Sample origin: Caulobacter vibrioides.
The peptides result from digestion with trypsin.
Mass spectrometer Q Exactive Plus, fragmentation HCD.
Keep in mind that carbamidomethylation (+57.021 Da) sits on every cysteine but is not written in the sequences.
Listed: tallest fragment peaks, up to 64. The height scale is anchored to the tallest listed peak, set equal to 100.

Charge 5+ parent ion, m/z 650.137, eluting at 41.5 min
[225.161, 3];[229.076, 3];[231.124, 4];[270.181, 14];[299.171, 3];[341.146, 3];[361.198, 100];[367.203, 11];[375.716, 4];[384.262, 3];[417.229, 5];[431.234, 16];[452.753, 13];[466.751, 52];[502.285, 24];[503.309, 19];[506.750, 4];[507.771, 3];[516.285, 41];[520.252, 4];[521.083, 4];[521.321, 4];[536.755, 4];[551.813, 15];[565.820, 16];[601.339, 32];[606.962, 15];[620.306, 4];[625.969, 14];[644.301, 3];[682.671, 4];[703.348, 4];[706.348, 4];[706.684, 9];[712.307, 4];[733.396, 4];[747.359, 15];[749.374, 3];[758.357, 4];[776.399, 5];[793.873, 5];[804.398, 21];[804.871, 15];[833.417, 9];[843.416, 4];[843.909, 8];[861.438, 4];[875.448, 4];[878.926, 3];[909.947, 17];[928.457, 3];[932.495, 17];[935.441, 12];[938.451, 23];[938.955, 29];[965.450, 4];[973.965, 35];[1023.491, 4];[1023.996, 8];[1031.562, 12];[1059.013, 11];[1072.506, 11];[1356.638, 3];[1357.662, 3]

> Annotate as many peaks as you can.
internal AVV 270.181 | internal QAV 299.171 | internal PDQ 341.146 | y_2 361.198 | b_7^2+ 367.203 | b_4 384.262 | b_8^2+ 431.234 | b_9^2+ 466.751 | b_5-18 503.309 | b_10-17^2+ 507.771 | b_10^2+ 516.285 | internal PIDHG 520.252 | b_5 521.321 | y_8^2+ 536.755 | b_11^2+ 565.820 | b_12^2+ 601.339 | y_15^3+ 606.962 | y_16^3+ 625.969 | y_18^3+ 682.671 | y_5 703.348 | y_19^3+ 706.348 | y_19^3+ M+1 706.684 | b_7 733.396 | y_12^2+ 747.359 | y_6 804.398 | y_13^2+ 804.871 | y_15^2+ 909.947 | b_9 932.495 | y_7 935.441 | y_16^2+ 938.451 | y_16^2+ M+1 938.955 | y_17-17^2+ 965.450 | y_17^2+ 973.965 | y_18^2+ 1023.491 | y_18^2+ M+1 1023.996 | b_10 1031.562 | y_19^2+ 1059.013 | y_8 1072.506 | y_11 1356.638

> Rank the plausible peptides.
VGVKHPDQAVVAVAGPIDHGQVHMTNLDWR (0.99)

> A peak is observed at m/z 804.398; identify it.
m/z 804.398: y_6, the last 6 residues (TNLDWR), charge 1+.